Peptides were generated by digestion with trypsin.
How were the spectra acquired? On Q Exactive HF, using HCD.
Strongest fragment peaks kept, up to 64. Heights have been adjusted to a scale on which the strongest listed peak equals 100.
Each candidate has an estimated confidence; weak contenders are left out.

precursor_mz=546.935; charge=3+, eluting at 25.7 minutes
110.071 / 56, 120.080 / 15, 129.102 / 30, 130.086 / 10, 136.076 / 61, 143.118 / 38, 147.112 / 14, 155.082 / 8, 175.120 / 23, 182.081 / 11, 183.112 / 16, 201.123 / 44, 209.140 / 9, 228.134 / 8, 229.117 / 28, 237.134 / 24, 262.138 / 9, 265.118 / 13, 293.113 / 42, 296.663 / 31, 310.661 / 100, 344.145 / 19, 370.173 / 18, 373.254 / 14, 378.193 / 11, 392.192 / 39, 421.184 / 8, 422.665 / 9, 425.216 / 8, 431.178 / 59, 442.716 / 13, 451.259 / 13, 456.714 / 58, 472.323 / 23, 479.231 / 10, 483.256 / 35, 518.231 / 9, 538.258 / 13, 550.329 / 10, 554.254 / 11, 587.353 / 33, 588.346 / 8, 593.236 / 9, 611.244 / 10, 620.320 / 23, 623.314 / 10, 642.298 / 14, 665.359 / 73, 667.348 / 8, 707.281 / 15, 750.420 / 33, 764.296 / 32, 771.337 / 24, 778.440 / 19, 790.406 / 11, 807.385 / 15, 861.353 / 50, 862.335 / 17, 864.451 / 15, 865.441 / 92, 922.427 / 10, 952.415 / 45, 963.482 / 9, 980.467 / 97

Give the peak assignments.
- y1, 147.112
- y3, 421.184
- y5, 593.236
- y6, 707.281
- y7, 764.296
- y8, 861.353
- y8^2, 431.178
- b2, 237.134
- b4, 451.259
- b5, 550.329
- b6, 665.359
- b7, 778.440
- y1-H2O, 129.102
- y1-NH3, 130.086
- y8-NH3^2, 422.665
- y12-H2O^2, 642.298
- a2, 209.140
- imm H, 110.071

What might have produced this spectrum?
HVTLVDLPGNGDC[Carbamidomethyl]NK (prob. 0.99)

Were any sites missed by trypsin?
No missed sites.

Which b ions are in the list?
b2, b4, b5, b6 and b7.